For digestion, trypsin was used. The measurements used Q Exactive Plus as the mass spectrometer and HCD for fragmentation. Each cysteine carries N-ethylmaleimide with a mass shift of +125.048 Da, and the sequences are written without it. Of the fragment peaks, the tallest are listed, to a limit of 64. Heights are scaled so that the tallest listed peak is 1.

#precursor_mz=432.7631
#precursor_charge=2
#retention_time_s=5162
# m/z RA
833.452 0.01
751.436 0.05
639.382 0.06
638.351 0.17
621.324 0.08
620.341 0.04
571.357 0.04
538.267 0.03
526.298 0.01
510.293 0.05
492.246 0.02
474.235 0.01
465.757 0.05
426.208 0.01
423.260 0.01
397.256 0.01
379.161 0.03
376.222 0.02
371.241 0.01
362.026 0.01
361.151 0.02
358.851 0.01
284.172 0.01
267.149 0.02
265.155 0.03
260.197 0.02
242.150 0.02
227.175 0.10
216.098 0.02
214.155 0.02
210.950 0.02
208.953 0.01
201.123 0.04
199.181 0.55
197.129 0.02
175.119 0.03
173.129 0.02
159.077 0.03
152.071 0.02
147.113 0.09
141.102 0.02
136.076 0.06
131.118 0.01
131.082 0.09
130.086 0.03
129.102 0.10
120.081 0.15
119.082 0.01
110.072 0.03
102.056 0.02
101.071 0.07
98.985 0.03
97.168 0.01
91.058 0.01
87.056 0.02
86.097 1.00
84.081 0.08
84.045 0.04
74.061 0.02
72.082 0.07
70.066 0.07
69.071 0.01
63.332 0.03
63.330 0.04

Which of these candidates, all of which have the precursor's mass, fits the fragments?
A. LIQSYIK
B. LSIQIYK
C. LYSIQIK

A fits best. Matched fragment ions of the b and y series: 8 for A, 5 for B and 4 for C.

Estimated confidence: 99%
Labelled peaks: 86.097 imm(L/I) | 199.181 a2 | 638.351 y5 | 129.102 y1-H2O | 227.175 b2 | 147.113 y1 | 621.324 y5-NH3 | 84.081 imm(K-NH3) | 101.071 imm(Q) | 136.076 imm(Y) | 751.436 y6 | 510.293 y4 | 84.045 imm(Q-NH3) | 620.341 y5-H2O | 379.161 internal QSY | 130.086 y1-NH3 | 260.197 y2 | 492.246 internal IQSY | 361.151 internal QSY-H2O | 242.150 internal IQ | 376.222 y6²⁺ | 214.155 internal IQ-CO | 216.098 internal QS | 423.260 y3